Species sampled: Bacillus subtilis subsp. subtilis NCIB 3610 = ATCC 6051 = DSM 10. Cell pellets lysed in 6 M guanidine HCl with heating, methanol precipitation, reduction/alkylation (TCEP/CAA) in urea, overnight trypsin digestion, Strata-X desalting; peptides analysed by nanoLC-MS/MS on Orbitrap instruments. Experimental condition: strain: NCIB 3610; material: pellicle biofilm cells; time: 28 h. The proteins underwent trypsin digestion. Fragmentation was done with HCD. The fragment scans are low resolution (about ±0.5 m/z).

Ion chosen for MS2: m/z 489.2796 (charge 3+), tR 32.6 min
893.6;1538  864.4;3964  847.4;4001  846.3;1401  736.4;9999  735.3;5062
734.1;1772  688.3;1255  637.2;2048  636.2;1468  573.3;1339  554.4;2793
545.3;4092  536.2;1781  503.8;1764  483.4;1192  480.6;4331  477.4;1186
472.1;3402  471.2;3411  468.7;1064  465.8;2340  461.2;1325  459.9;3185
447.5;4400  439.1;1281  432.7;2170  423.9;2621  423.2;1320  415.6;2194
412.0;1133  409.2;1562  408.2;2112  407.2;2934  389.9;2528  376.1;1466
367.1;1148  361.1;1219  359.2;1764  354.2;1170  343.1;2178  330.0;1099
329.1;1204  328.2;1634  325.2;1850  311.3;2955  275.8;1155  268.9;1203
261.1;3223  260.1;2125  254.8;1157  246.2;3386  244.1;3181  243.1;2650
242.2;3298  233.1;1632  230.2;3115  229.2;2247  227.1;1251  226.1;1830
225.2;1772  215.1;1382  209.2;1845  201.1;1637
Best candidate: AHK[+70.0419]ELEDLTLVK (prob. 85%)
Modified residues: butyrylation on K3 | Molecular formula: C66H112N16O21 | Share of listed intensity explained: 26% | Source protein: Argininosuccinate synthase (argG, O34347) | Position in protein: 283-294 | Organism: Bacillus subtilis | Measured neutral mass: 1464.817 Da
Assigned peaks: 246.2 y2 | 359.2 y3 | 573.3 y5 | 688.3 y6 | 209.2 b2 | 407.2 b3 | 536.2 b4 | 268.9 b4++ | 325.2 b5++ | 389.9 b6++ | 447.5 b7++ | 503.8 b8++ | 554.4 b9++ | 229.2 y2-NH3 | 545.3 b9-H2O++ | 465.8 y8++ or y11+++